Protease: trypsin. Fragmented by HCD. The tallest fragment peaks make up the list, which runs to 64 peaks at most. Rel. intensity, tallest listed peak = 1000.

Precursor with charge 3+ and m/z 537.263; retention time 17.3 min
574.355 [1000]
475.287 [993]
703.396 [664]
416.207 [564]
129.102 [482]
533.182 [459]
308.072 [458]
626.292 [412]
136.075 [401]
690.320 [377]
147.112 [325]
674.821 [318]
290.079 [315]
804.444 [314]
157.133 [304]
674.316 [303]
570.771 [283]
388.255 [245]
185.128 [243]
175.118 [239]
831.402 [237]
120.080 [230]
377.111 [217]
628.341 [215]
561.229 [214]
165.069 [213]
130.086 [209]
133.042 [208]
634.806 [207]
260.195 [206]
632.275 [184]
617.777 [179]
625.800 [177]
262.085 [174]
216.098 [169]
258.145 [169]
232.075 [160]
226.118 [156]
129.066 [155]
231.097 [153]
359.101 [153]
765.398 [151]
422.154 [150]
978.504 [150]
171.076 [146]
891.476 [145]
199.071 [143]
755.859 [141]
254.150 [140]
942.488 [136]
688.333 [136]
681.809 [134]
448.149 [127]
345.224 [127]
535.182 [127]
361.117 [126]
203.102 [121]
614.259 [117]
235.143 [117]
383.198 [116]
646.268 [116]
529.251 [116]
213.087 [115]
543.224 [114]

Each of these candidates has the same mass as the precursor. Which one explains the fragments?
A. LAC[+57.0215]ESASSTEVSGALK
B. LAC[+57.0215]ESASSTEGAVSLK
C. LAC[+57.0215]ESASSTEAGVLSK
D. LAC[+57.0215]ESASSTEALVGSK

Candidate A. Looking at matched b and y ions, we get 12 for A, 10 for B, 9 for C and 9 for D.

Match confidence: secure, 99%
Fragment matches:
y1+	147.112
y2+	260.195
y4+	388.255
y5+	475.287
y6+	574.355
y7+	703.396
y8+	804.444
y9+	891.476
y10+	978.504
b2+	185.128
b5+	561.229
b6+	632.275
y1-H2O+	129.102
y1-NH3+	130.086
b5-H2O+	543.224
b6-H2O+	614.259
a2+	157.133
int SGA	216.098
int C[+57.0215]ES-H2O	359.101
int AC[+57.0215]E	361.117
int C[+57.0215]ES	377.111
int AC[+57.0215]ES	448.149
immonium C(cam)	133.042